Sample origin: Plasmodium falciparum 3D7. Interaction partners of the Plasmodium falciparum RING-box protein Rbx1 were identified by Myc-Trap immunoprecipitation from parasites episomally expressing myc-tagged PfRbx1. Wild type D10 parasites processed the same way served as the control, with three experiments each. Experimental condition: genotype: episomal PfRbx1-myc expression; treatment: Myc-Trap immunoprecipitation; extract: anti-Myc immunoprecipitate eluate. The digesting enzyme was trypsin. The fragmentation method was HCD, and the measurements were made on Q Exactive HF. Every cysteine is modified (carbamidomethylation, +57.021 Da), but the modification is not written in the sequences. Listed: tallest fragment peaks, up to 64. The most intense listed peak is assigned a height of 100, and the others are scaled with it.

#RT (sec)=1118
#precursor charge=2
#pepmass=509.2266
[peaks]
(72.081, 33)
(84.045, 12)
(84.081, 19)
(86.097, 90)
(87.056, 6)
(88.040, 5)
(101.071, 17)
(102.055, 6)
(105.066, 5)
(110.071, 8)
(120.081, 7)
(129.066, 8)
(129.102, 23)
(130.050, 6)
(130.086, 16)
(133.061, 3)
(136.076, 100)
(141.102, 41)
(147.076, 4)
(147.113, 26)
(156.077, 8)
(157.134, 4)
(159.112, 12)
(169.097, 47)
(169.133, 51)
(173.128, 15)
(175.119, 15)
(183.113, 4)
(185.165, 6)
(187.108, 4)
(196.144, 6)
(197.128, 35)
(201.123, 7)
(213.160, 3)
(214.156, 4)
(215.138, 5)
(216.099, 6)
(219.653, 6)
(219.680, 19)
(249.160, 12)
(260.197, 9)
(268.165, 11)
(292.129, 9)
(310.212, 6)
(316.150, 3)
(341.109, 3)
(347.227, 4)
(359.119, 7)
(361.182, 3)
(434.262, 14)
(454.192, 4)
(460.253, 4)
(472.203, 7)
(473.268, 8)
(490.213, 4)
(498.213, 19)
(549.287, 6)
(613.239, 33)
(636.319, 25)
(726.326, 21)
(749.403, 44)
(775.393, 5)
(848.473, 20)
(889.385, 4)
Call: GAYIDCYR
How sure: fairly high, 95%
Formula: C44H64N12O14S | Monoisotopic mass: 1016.4386 Da | Matched intensity: 34% | Cleavages seen: 5 of 7
Ion assignments: 86.097 [imm(L/I)], 88.040 [imm(D)], 101.071 [a2], 129.066 [b2], 136.076 [imm(Y)], 175.119 [y1], 292.129 [b3], 472.203 [y7-NH3(2+)], 498.213 [y3], 613.239 [y4], 726.326 [y5], 889.385 [y6]